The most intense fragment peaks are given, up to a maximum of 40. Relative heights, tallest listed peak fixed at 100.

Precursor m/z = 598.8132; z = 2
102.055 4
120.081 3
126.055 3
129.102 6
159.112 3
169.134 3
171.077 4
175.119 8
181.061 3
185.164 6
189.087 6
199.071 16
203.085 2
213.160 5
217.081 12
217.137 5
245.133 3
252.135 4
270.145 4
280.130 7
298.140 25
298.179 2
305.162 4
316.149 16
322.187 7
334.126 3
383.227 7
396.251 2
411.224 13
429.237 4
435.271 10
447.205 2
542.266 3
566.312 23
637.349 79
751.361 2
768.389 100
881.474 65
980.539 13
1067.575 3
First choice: ESVLMAMIFR
Confidence in the match: confident, 99%
Alternative assignments: -
Modified residues: none | Chemical formula: C53H89N13O14S2 | Calculated monoisotopic mass: 1195.6093 Da | Precursor mass error: +2.1 ppm | Share of listed intensity explained: 90% | Cleavages seen: 9 of 9 | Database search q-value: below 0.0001 | From protein: L-fucose isomerase (fucI, B2UN39) | Protein positions: 261-270 | Taxon: Akkermansia muciniphila | Neutral mass: 1195.612 Da | Stretches of unproven order: none
Interpreted peaks:
102.055 4 a1
120.081 3 Imm-F
126.055 3 unknown
129.102 6 unknown
159.112 3 unknown
169.134 3 unknown
171.077 4 unknown
175.119 8 y1
181.061 3 unknown
185.164 6 internal VL-CO
189.087 6 a2
199.071 16 b2-H2O
203.085 2 internal MA
213.160 5 internal VL
217.081 12 b2
217.137 5 internal LM-CO
245.133 3 internal LM
252.135 4 unknown
270.145 4 unknown
280.130 7 unknown
298.140 25 b3-H2O
298.179 2 unknown
305.162 4 y2-NH3
316.149 16 b3
322.187 7 y2
334.126 3 internal MAM
383.227 7 unknown
396.251 2 unknown
411.224 13 b4-H2O
429.237 4 b4
435.271 10 y3
447.205 2 unknown
542.266 3 b5-H2O
566.312 23 y4
637.349 79 y5
751.361 2 y6-NH3
768.389 100 y6
881.474 65 y7
980.539 13 y8
1067.575 3 y9

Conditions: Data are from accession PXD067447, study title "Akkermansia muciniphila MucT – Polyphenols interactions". Species of origin: Akkermansia muciniphila ATCC BAA-835. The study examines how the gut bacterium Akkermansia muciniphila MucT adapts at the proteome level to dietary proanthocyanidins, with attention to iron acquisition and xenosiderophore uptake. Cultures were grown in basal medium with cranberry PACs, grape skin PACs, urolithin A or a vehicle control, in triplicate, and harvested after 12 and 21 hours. The sample: strain: MucT (ATCC BAA-835); material: cells; medium: basal medium; treatment: vehicle control; time: 12 h. Peptides were produced with trypsin as the protease. Run on Orbitrap Exploris 480, fragmented with HCD.